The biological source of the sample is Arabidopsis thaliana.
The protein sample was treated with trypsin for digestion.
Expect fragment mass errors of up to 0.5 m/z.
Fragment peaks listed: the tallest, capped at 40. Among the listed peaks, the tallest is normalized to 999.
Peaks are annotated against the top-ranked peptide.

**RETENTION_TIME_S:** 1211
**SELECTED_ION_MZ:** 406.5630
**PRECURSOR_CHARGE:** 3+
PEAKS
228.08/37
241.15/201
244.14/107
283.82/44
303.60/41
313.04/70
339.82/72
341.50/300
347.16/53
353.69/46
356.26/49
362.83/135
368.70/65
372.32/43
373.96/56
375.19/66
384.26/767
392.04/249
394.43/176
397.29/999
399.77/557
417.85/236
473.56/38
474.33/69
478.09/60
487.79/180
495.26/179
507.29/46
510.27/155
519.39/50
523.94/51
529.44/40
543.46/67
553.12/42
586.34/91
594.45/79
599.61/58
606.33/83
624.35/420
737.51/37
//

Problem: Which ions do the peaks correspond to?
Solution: 241.15 b5++; 244.14 y2; 356.26 a4; 384.26 b4; 417.85 y7++; 474.33 y8++; 487.79 b9++; 495.26 y4; 594.45 b6; 606.33 y5-H2O; 624.35 y5; 737.51 y6

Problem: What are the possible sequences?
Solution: {"RGGIPIENHPK": "99%"}